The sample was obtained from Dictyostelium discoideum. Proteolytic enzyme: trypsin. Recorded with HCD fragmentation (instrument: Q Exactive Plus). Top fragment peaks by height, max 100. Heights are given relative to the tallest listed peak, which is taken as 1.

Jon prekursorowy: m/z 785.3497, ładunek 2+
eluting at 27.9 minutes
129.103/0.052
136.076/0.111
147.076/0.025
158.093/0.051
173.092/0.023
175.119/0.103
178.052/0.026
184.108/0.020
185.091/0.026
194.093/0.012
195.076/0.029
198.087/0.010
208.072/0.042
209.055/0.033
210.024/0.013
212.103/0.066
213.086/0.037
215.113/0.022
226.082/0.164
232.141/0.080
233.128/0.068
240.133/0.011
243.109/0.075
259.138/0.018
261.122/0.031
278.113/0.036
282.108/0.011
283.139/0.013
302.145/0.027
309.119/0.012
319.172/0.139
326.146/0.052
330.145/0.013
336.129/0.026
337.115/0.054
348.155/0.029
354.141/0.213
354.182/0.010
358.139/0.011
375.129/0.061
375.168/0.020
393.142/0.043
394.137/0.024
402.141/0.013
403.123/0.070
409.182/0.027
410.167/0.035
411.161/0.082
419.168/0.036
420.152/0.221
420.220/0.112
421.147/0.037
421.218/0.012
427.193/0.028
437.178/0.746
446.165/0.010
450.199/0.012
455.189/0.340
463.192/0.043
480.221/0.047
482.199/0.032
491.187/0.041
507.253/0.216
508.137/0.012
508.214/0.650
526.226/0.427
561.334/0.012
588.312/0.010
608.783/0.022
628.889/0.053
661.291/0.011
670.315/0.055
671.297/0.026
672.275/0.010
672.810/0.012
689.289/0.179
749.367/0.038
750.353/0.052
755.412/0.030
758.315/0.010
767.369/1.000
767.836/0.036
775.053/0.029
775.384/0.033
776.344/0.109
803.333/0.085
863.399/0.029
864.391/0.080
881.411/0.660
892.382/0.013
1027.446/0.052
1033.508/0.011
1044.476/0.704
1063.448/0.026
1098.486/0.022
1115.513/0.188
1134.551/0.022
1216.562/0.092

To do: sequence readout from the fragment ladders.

Converting the precursor at m/z 785.3497 (2+) to neutral mass gives 1568.685 Da.

Here is the y series, read from the C-terminus and starting from water plus a proton (19.018):
y1 175.119: +156.101 = R
y2 232.141: +57.022 = G
y3 319.172: +87.031 = S
y4 420.220: +101.048 = T
y5 507.253: +87.033 = S
y6 670.315: +163.062 = Y
y7 767.369: +97.054 = P
y8 881.411: +114.042 = N
y9 1044.476: +163.065 = Y
y10 1115.513: +71.037 = A
y11 1216.562: +101.049 = T
From the final y ion to the whole peptide (MH+): 353.13 = an unresolved gap

From a start of one proton (1.007), the b ions read from the N-terminal end:
b(n) 226.082: +225.075 = an unresolved gap
b(n) 354.141: +128.059 = Q
b(n) 455.189: +101.048 = T
b(n) 526.226: +71.037 = A
b(n) 689.289: +163.063 = Y
b(n) 803.333: +114.044 = N
b(n) 1063.448: +260.115 = a gap (could be L/I + M(+15.99), or P + Y, in either order)

Sequence with mass gaps: (225.075 Da)QTAYNPYSTSGR.

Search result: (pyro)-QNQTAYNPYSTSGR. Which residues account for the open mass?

Gap 225.075 -> (pyro)-QN (225.075)
Whole peptide: calculated 1568.686 Da, measured 1568.685.

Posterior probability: 99%
Peak identities: y(1) (175.119), y(2) (232.141), y(3) (319.172), y(4) (420.220), y(5) (507.253), y(6) (670.315), y(7) (767.369), y(8) (881.411), y(9) (1044.476), y(10) (1115.513), y(11) (1216.562), y(11)++ (608.783), y(12)++ (672.810), b(2) (226.082), b(3) (354.141), b(4) (455.189), b(5) (526.226), b(6) (689.289), b(7) (803.333), b(9) (1063.448), y(1)-NH3 (158.093), y(2)-NH3 (215.113), y(3)-NH3 (302.145), y(8)-H2O (863.399), y(8)-NH3 (864.391), y(9)-NH3 (1027.446), y(10)-NH3 (1098.486), b(2)-H2O (208.072), b(2)-NH3 (209.055), b(3)-H2O (336.129), b(3)-NH3 (337.115), b(4)-H2O (437.178), b(5)-H2O (508.214), a(2) (198.087), a(3) (326.146), a(4) (427.193), a(6) (661.291), parent-H2O++ (776.344), internal TA (173.092), internal NP-CO (184.108), internal NP (212.103), internal PY-CO (233.128), internal NQ (243.109), internal PY (261.122), internal YN (278.113), internal PYS-H2O (330.145), internal PYS (348.155), internal YNP (375.168), internal TAYN (450.199), imm. Y (136.076)